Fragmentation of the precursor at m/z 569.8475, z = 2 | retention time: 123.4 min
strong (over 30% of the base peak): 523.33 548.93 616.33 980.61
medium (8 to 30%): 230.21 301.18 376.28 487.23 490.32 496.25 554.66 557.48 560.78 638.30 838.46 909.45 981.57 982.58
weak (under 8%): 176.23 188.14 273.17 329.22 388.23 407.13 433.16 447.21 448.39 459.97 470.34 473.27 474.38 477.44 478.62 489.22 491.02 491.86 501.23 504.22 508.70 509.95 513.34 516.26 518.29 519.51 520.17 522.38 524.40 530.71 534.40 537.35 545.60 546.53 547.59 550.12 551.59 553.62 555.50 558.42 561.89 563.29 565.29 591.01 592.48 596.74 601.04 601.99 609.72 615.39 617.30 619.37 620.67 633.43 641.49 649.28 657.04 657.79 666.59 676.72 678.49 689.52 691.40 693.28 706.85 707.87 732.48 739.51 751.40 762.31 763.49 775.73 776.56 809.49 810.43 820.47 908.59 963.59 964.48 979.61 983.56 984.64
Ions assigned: 473.27 -> a3 | 376.28 -> y7^2 or b5^2 | 638.30 -> y6 or b4 | 560.78 -> prec-H2O^2
Top candidate: (tmt)-TGLHLAAAR
Estimated confidence: good, 90%
Other contenders: none found
Modifications: a TMT 6/10/11-plex tag on the N-terminus | Calculated monoisotopic mass: 1137.6821 Da | Precursor mass error: -1.5 ppm | Explained intensity: 6% | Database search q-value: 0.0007 | Protein: Ankyrin repeat domain-containing protein 46 (Ankrd46, Q76K24) | Organism: Rattus norvegicus | Observed mass: 1137.680 Da | Residues the ladder does not order: T1-R9

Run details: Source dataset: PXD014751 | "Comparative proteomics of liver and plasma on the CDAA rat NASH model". This sample is of Rattus norvegicus origin. Experimental condition: strain: Han Wistar (RjHan:WI); time: 12 weeks on diet; diet: CDAA and CSAA animals mixed in one TMT plex. The digestion used trypsin. Precursors were fragmented using CID; instrument: Orbitrap Fusion Lumos. Fragments were measured at unit resolution, so match them within 0.5 m/z.